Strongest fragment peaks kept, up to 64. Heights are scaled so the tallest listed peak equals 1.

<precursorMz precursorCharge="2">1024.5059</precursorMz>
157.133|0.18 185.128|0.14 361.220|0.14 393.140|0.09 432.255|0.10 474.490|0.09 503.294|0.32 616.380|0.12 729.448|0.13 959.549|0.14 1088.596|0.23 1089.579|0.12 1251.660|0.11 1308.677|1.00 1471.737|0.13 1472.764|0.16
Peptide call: AIYDNYGYETEILAASVR
Confidence in the match: 99%
Modifications: none; Calculated monoisotopic mass: 2046.9898 Da; Precursor error: +3.6 ppm; Share of listed intensity explained: 84%; Bonds covered: 10 of 17; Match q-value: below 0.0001; Measured neutral mass: 2046.997 Da
Fragment annotation: {"157.133": "a2", "185.128": "b2", "361.220": "y3", "393.140": "internal-YDN", "432.255": "y4", "503.294": "y5", "616.380": "y6", "959.549": "y9", "1088.596": "y10", "1251.660": "y11", "1308.677": "y12", "1471.737": "y13"}

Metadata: Sample from Caulobacter vibrioides. The sample: strain: NA1000 derivative; material: cells; extract: anti-FLAG co-immunoprecipitation after formaldehyde crosslinking. The proteins had been digested by trypsin. Fragmentation by HCD; spectra measured on Q Exactive Plus.